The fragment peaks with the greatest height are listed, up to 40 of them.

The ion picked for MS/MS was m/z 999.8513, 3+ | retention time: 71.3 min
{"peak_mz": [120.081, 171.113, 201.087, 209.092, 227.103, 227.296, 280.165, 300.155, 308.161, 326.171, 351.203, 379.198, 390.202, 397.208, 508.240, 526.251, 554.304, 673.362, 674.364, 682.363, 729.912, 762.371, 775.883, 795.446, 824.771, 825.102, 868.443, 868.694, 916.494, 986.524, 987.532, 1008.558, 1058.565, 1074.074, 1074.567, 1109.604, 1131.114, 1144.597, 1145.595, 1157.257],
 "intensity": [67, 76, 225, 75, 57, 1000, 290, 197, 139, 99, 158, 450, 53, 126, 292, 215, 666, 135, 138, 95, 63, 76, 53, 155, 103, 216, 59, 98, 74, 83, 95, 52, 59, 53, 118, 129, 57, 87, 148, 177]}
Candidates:
1) EPVAEPDIM[Oxidation]ATNGVVHVITNVLQPPANR (90%)
Matched intensity: 50%
Bond coverage: 11 of 27
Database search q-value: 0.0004
From protein: Transforming growth factor-beta-induced protein ig-h3 (TGFBI, Q15582)
Protein positions: 611-638
Species: Homo sapiens
Neutral mass: 2996.532 Da
Marked peaks: int VA 171.113 | int AE 201.087 | b2-H2O 209.092 | b2 227.103 | int VAE 300.155 | b3-H2O 308.161 | b3 326.171 | b4-H2O 379.198 | b4 397.208 | b5-H2O 508.240 | b5 526.251 | y5 554.304 | y6 682.363 | y13++ 729.912 | y7 795.446 | y9 1008.558 | y20++ 1074.074 | y20++ M+1 1074.567 | y10 1109.604

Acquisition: The sample derives from Homo sapiens. Enzymatic digestion was performed using trypsin. Spectra were acquired by HCD fragmentation; the instrument was Orbitrap Exploris 480.